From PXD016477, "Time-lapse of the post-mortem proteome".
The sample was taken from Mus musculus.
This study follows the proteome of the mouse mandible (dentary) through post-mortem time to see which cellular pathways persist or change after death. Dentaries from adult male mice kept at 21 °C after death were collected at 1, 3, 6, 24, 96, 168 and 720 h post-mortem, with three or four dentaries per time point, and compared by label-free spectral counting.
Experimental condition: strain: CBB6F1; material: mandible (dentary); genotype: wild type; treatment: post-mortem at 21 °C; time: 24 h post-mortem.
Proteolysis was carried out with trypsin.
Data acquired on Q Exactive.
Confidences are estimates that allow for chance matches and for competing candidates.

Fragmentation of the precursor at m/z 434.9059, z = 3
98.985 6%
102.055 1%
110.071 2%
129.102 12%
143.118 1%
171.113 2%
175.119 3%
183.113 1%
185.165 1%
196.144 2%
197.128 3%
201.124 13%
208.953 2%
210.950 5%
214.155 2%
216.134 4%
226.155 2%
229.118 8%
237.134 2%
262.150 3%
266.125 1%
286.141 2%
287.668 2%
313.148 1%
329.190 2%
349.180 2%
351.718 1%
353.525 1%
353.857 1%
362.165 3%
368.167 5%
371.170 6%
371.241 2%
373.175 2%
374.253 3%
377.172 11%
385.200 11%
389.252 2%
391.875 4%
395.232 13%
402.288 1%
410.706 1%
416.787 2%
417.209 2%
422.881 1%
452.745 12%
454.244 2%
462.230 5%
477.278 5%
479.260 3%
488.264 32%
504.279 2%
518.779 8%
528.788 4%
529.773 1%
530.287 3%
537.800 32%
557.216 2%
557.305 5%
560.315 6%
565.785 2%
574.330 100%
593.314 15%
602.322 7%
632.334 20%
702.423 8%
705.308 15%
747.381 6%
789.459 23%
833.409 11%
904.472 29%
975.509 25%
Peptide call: VEVADSKPKSSR, 99%
PTMs: none
Elemental formula: C54H95N17O20
Share of listed intensity explained: 66%
Backbone bonds with an ion: 11 of 11
Taxon: Mus musculus
Measured neutral mass: 1301.696 Da
Stretches of unproven order: none
Assigned peaks: 102.06: immonium E | 143.12: internal VA-CO | 171.11: internal VA | 175.12: y1 | 201.12: a2 | 216.13: internal SK | 226.16: internal KP | 229.12: b2 | 262.15: y2 | 286.14: internal VAD | 287.67: y5^2 | 349.18: y3 | 351.72: y6^2 | 395.23: y7^2 | 452.75: y8^2 | 477.28: y4 | 479.26: y9-H2O^2 | 488.26: y9^2 | 528.79: y10-H2O^2 | 537.80: y10^2 | 557.31: y5-NH3 | 574.33: y5 | 593.31: y11-H2O^2 | 602.32: y11^2 | 702.42: y6 | 789.46: y7 | 904.47: y8 | 975.51: y9